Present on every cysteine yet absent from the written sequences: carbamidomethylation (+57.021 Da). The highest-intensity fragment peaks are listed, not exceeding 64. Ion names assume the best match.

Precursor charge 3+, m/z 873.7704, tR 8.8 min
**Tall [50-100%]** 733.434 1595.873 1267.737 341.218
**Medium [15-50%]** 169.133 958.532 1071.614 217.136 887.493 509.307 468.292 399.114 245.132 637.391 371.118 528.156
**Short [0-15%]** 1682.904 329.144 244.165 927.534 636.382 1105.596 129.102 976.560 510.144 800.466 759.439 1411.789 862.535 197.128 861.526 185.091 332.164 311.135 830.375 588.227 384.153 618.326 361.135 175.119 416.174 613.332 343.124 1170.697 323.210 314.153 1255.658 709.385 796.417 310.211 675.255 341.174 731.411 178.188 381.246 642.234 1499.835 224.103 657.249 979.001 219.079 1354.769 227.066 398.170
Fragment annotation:
y16: 1595.87
y12: 1267.74
y3: 341.22
int. PV-CO: 169.13
y9: 958.53
y10: 1071.61
a2: 217.14
y8: 887.49
y5: 509.31
b2: 245.13
y17: 1682.90
int. SPSG: 329.14
y2: 244.17
y1-H2O: 129.10
y7: 800.47
y14: 1411.79
int. PV: 197.13
int. SP: 185.09
b3: 332.16
int. GTSD: 361.14
b3-H2O: 314.15
int. PVL: 310.21
int. PVLA: 381.25
int. MS: 219.08
y13: 1354.77
Candidates, best first:
1. LMSSSGTSDASPSGSPVLASYKPAPPK: 99%
Chemical formula: C113H183N29O40S
Calculated monoisotopic mass: 2618.2898 Da
Error: -0.2 ppm
Share of listed intensity explained: 60%
Bonds covered: 14 of 26
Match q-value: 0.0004
Observed mass: 2618.289 Da
Residues whose order the peaks leave open: L1-M2, S4-A10, P12-S13, P16-V17, Y21-K22, P23-A24, P26-K27

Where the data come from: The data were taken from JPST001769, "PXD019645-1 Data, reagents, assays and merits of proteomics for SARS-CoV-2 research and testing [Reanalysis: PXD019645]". The peptides come from proteins digested with trypsin. For these measurements the instrument was Orbitrap Fusion Lumos.